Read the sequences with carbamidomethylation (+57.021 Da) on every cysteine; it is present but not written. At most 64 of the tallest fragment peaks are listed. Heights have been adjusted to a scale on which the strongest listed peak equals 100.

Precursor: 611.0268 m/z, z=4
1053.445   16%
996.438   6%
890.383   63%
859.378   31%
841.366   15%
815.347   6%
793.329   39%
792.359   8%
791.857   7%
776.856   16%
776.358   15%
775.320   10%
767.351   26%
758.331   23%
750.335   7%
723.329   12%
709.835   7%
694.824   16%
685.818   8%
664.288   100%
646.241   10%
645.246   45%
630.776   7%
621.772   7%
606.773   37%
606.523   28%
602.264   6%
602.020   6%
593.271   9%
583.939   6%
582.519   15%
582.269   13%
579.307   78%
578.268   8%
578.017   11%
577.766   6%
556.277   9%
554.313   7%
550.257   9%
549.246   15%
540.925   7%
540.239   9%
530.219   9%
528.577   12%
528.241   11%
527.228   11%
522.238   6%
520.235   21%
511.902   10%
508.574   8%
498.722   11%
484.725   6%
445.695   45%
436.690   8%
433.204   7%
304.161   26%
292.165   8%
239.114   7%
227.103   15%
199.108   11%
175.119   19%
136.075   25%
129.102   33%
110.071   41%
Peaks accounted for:
664.288,y6
890.383,y8
645.246,b5
445.695,y8^2
110.071,immonium H
793.329,y7
606.773,parent-NH3^4
859.378,b7
606.523,parent-H2O^4
304.161,y2
767.351,b12-H2O^2
136.075,immonium Y
758.331,b6
520.235,y4
175.119,y1
1053.445,y9
776.856,b12^2 13C
694.824,b11^2
549.246,b9^2
776.358,b12^2
841.366,b7-H2O
227.103,PE internal
582.269,y10-H2O^2
723.329,y12^2
528.577,y13^3 13C
498.722,b8^2
527.228,y9^2
528.241,y13^3
199.108,PE-CO internal
775.320,y7-H2O
540.239,b9-H2O^2
530.219,b4
550.257,b13^3
593.271,b14^3
556.277,TYKY internal
436.690,y8-H2O^2
685.818,b11-H2O^2
292.165,YK internal
792.359,y13^2 13C
630.776,b10^2
621.772,b10-H2O^2
239.114,TH internal
791.857,y13^2
433.204,y3
996.438,b8
Putative peptide: DEREDITHTYKYPEGSSEER
How sure: 99%
Chemical formula: C102H153N29O41 | Theoretical neutral mass: 2440.0779 Da | Mass error: +0.1 ppm | Intensity explained: 78% | Protein match: Protein-glutamine gamma-glutamyltransferase 2 (TGM2, P21980)

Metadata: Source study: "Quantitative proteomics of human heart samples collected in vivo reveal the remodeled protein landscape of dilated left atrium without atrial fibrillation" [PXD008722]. The sample derives from Homo sapiens. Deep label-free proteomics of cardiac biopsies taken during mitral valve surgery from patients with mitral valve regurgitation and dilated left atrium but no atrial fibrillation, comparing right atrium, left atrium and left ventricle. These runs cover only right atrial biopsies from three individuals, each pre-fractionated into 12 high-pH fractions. Sample conditions: material: right atrium biopsy; clinical group: mitral valve regurgitation; fraction: 11. Digestion of the proteins employed trypsin. Instrument used: Q Exactive. Fragmentation used: HCD.